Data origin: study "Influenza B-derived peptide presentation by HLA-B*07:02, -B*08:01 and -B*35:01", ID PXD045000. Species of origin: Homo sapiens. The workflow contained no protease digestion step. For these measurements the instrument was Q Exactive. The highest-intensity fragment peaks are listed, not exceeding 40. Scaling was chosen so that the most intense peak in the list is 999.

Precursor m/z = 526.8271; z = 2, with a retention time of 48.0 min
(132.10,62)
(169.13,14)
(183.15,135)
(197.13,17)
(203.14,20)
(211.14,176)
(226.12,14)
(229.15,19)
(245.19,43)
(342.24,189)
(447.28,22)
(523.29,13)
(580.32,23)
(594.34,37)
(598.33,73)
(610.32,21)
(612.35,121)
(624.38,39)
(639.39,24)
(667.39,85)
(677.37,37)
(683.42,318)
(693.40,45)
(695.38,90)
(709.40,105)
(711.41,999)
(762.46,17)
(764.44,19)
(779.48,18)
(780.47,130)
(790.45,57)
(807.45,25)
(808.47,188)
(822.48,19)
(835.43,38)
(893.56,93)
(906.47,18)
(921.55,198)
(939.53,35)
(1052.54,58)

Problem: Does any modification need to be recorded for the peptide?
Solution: No reportable modification.

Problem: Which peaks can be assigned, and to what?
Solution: 132.10: y1 +L | 245.19: y2 +L | 342.24: y3 +P | 197.13: b2 +VP | 598.33: b6 | 711.41: b7 +L | 808.47: b8 +P | 921.55: b9 +L | 580.32: b6-H2O | 693.40: b7-H2O | 790.45: b8-H2O | 169.13: a2 | 683.42: a7 | 780.47: a8 | 893.56: a9 | 183.15: int. LP-CO | 211.14: int. LP | 612.35: int. PRGSTL

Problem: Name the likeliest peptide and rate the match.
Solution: VPRGSTLPLL
ID confidence: 98%
Not ruled out: nothing close

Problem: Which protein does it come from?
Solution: Serine/threonine-protein kinase/endoribonuclease IRE1 (ERN1, O75460), residues 307 to 316.

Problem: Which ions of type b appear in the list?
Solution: b2, b6, b7, b8 and b9.

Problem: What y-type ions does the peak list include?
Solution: y1, y2 and y3.

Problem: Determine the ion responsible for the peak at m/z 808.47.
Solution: At m/z 808.47 the ion is b8, which denotes the first 8 residues (VPRGSTLP), charge 1+.